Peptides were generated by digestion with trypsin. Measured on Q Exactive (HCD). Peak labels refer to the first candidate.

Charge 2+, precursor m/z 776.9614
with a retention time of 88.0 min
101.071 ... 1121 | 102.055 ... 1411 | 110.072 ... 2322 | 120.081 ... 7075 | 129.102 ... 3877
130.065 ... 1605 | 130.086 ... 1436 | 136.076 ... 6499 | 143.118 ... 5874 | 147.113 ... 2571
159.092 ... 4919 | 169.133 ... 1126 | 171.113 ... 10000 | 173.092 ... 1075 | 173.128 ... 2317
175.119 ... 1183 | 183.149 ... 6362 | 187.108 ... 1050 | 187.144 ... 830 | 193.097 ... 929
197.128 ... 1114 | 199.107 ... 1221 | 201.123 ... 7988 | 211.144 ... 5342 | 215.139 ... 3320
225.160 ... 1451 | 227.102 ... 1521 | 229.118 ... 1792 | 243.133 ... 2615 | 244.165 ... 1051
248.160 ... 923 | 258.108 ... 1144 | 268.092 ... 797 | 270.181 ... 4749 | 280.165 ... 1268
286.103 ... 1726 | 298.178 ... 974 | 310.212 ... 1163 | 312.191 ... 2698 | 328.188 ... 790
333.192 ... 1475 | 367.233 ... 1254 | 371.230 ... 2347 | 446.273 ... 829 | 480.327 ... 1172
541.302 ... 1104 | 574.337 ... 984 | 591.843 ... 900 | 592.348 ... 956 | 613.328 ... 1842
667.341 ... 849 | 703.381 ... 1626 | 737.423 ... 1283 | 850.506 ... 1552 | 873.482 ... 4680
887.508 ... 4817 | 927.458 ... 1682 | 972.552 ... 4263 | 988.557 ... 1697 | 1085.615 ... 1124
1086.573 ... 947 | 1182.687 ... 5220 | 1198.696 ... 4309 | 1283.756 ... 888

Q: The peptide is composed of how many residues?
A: Length: 14 residues.

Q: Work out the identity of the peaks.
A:
147.113	y1 +K
333.192	y2 +W
446.273	y3 +L
574.337	y4 +Q
703.381	y5 +E
873.482	y7 +GI
972.552	y8 +V
1182.687	y10 +PI
591.843	y10++
171.113	b2 +AV
270.181	b3 +V
371.230	b4 +T
129.102	y1-H2O
130.086	y1-NH3
143.118	a2
280.165	internal-VTP-H2O
298.178	internal-VTP
310.212	internal-PIV
312.191	internal-TPI
367.233	internal-PIVG
101.071	imm(Q)
102.055	imm(E)
159.092	imm(W)
592.348	y10++ M+1

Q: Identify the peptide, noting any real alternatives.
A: AVVTPIVGIEQLWK (0.99)